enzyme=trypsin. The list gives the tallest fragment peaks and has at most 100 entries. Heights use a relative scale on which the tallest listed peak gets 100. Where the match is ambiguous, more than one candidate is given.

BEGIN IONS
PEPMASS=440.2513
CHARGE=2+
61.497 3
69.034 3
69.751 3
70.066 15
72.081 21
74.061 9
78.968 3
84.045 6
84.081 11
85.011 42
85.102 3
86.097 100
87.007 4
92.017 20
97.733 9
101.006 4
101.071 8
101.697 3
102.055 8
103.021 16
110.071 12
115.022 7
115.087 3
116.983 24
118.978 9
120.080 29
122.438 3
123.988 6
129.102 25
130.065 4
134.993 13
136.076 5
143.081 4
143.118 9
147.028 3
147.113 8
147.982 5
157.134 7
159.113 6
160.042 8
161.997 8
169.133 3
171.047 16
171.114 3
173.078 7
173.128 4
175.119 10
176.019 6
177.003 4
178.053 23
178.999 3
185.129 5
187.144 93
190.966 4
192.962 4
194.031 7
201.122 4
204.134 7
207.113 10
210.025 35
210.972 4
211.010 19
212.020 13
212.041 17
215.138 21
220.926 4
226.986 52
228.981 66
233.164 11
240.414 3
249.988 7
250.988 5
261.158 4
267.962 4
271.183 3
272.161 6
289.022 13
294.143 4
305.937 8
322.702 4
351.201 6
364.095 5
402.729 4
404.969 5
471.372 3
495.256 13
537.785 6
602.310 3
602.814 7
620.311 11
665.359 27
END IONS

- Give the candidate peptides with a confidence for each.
  TLGIGSFGK
Posterior probability: 99%

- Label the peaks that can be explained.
  - a1, 74.06
- immonium K-17, 84.08
- immonium L/I, 86.10
- immonium F, 120.08
- y1-18, 129.10
- y1, 147.11
- a2, 187.14
- y2, 204.13
- b2, 215.14
- b3, 272.16
- y3, 351.20
- y5, 495.26
- y7, 665.36